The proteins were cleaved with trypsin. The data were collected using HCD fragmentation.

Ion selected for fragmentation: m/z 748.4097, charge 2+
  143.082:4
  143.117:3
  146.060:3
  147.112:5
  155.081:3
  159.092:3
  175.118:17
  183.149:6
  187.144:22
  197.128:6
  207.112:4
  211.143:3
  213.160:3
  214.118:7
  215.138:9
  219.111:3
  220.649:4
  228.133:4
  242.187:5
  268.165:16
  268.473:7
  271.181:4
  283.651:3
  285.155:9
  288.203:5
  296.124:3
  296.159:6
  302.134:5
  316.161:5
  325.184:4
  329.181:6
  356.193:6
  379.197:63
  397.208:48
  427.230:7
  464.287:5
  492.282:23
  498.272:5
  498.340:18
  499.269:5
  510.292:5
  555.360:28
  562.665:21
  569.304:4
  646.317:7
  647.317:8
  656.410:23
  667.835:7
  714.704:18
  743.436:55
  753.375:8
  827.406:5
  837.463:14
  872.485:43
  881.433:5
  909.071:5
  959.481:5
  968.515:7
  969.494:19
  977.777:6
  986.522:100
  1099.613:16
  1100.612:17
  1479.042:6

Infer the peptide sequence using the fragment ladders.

Precursor neutral mass is 1494.805 Da (m/z 748.4097, charge state 2+).

Take water plus a proton (19.018) as the start and read the y series from the C-terminus:
y1 175.118: +156.100 = R
y2 288.203: +113.085 = L/I
y4 498.340: +210.137 = a gap that may be L/I + P (this step gives no order)
y5 555.360: +57.020 = G
y6 656.410: +101.050 = T
y7 743.436: +87.026 = S
y8 872.485: +129.049 = E
y9 986.522: +114.037 = N
y10 1099.613: +113.091 = L/I
From the final y ion to the whole peptide (MH+): 396.20 = an unresolved gap

Stepping through the b ions from the N-terminus, beginning from a proton (1.007):
b? 296.159: +295.152 = an unresolved gap
b? 397.208: +101.049 = T
b? 510.292: +113.084 = L/I
b? 753.375: +243.083 = a gap that may be D + Q, or E + N, or G + W (this step gives no order)

From these steps alone: [gap 295.152]TLNESTG[gap 210.137]LR. Any L could be I.

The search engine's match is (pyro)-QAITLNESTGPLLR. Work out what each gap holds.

295.152 Da is (pyro)-QAI, whose residues add up to 295.153.
210.137 Da is PL, whose residues add up to 210.137.
The peptide's calculated mass is 1494.804 Da.

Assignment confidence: high
Matched peaks: [(986.52, "y9"), (379.20, "b4-H2O"), (743.44, "y7"), (397.21, "b4"), (872.49, "y8"), (555.36, "y5"), (492.28, "b5-H2O"), (656.41, "y6"), (187.14, "int. IT-CO"), (969.49, "y9-NH3"), (498.34, "y4"), (1100.61, "y10 13C"), (175.12, "y1"), (268.17, "a3"), (1099.61, "y10"), (215.14, "int. IT"), (753.38, "b7"), (968.52, "y9-H2O"), (183.15, "int. PL-CO"), (296.16, "b3"), (329.18, "int. TLN"), (197.13, "int. IT-H2O"), (288.20, "y2"), (510.29, "b5"), (228.13, "int. LN"), (271.18, "y2-NH3"), (211.14, "int. PL"), (155.08, "a2")]